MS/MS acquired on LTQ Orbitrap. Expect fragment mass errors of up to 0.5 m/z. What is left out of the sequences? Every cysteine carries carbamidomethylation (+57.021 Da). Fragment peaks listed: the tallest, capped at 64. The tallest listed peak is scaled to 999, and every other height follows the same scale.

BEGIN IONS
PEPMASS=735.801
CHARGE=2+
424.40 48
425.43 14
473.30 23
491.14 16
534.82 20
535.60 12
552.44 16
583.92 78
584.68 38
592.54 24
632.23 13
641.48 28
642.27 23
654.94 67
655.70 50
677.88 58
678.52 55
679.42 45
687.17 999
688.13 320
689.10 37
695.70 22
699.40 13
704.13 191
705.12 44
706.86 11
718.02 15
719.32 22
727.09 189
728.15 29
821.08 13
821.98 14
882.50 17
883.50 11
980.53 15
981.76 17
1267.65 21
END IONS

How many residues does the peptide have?
Residue count: 12.

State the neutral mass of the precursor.
Taking the proton mass 1.00728 off the m/z and then multiplying by 2 gives 1469.587 Da.

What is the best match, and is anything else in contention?
1. (+42.01)-M(+15.99)DSVNS(+79.97)FKGYGK [0.95]
2. (+42.01)-M(+15.99)DS(+79.97)VNSFKGYGK [0.05]
Positional isomers that this scan does not fully resolve.

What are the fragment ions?
424.40 = y4; 425.43 = y4 isotope; 473.30 = b4-H2O; 534.82 = y10-H3PO4 2+; 583.92 = y10 2+; 592.54 = y11-H3PO4 2+; 641.48 = y11 2+; 687.17 = prec-H3PO4 2+; 727.09 = prec-H2O 2+; 882.50 = y8-H3PO4; 883.50 = y8-H3PO4 isotope; 1267.65 = b10

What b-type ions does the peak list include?
b10.